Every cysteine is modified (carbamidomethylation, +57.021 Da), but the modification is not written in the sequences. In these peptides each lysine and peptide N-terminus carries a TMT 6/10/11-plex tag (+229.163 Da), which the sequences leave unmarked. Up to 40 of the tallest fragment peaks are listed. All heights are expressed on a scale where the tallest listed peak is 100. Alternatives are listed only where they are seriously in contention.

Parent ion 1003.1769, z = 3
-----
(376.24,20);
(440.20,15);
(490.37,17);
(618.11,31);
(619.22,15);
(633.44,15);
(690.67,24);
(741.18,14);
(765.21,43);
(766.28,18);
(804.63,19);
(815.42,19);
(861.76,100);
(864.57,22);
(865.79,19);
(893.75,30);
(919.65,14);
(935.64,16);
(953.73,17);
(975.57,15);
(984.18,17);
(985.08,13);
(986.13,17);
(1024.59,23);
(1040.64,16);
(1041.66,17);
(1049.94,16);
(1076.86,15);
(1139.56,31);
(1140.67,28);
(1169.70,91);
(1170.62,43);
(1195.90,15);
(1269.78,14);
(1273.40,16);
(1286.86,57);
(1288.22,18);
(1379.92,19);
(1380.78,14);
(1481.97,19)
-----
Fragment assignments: 376.24: y1+ +K; 490.37: y2+ +N; 618.11: y3+ +Q; 864.57: y5+ +VM(ox); 1024.59: y6+ +C; 1139.56: y7+ +D; 1286.86: y8+ +F; 633.44: b4+; 893.75: b6+ +FI; 1040.64: b7+ +M(ox); 1169.70: b8+ +E; 1379.92: b10+ +PI; 690.67: b10++; 741.18: b11++ +T; 861.76: b13++ +QI; 1195.90: b18++; 975.57: y14-H2O++; 619.22: y3+ isotope; 1140.67: y7+ isotope; 1170.62: b8+ isotope; 1380.78: b10+ isotope
Call: GFAQFIM(ox)EPITQIFDCVM(ox)QNK, confident, 99%
Elemental formula: C129[13C]8H213N29[15N]2O38S3 | Precursor error: +1.0 ppm | Share of listed intensity explained: 65% | Cleavages seen: 13 of 20 | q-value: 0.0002 | Stretches of unproven order: G1-Q4, F5-I6, P9-I10, Q12-I13, V17-M18

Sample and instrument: The biological material was derived from Paratrimastix pyriformis. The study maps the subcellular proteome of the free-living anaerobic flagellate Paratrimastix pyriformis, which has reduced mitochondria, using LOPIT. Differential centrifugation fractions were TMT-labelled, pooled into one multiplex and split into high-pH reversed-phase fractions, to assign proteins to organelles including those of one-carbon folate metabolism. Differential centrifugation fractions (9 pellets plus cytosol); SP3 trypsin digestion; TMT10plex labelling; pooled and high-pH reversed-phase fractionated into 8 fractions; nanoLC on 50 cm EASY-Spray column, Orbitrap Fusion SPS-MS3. Conditions of this sample: material: cells; tmt channels: differential centrifugation subcellular fractions (LOPIT). The sample was digested using trypsin. Mass spectrometer Orbitrap Fusion, fragmentation CID. Fragments were measured at unit resolution, so match them within 0.5 m/z.